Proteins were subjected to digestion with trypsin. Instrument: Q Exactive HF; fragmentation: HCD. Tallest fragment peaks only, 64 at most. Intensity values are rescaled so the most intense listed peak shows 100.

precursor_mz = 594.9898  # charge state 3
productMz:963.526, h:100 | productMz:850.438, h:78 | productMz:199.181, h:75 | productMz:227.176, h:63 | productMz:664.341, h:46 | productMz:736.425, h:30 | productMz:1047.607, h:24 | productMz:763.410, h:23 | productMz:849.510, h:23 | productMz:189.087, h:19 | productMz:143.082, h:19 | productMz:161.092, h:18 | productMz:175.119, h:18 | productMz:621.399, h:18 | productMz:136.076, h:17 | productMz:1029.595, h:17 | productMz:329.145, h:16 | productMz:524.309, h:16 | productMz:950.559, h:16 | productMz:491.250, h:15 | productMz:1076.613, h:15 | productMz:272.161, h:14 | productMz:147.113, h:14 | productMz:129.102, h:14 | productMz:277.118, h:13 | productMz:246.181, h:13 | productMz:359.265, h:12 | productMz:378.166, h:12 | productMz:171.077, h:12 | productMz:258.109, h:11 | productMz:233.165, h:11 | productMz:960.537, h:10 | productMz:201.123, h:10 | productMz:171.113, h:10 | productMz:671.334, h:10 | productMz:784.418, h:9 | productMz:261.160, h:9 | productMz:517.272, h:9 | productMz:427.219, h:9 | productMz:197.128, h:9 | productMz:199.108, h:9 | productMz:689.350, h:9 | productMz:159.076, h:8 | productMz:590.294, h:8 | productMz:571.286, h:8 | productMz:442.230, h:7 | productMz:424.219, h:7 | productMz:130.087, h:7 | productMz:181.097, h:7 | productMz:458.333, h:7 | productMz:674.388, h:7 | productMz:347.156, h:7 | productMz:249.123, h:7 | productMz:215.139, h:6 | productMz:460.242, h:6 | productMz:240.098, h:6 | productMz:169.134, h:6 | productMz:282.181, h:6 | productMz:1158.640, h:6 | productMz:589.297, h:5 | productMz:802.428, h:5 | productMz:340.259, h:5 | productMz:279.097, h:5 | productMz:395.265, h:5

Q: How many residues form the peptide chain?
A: 16 amino acid residues.

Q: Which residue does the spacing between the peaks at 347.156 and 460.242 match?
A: The match is leucine or isoleucine (L/I): gap 113.086, residue mass 113.084.

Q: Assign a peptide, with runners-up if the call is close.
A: STSALFEPTLDYVIVK - very high

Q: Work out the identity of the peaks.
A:
129.102: y1-H2O
130.087: y1-NH3
136.076: imm Y
147.113: y1
161.092: a2
171.077: b2-H2O
189.087: b2
246.181: y2
258.109: b3-H2O
272.161: internal-SAL
329.145: b4-H2O
347.156: b4
359.265: y3
378.166: internal-DYV
427.219: internal-PTLD
442.230: b5-H2O
458.333: y4
460.242: b5
491.250: internal-LDYV
524.309: y9^2
589.297: b6-H2O
621.399: y5
689.350: internal-PTLDYV
736.425: y6
849.510: y7
950.559: y8
1029.595: y9-H2O
1047.607: y9
1158.640: y10-H2O

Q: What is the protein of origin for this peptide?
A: Carbamoyl-phosphate synthase large subunit (SAMN05192540_3443, A0A1H4TE00, Maribacter dokdonensis), residues 344 to 359; it is shared, with other genes numbering 2.

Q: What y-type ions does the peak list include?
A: y1, y2, y3, y4, y5, y6, y7, y8 and y9.

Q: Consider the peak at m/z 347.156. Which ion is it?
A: m/z 347.156 is assigned as b4, that is, the first 4 residues (STSA), charge 1+.

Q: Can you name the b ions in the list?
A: b2, b4 and b5.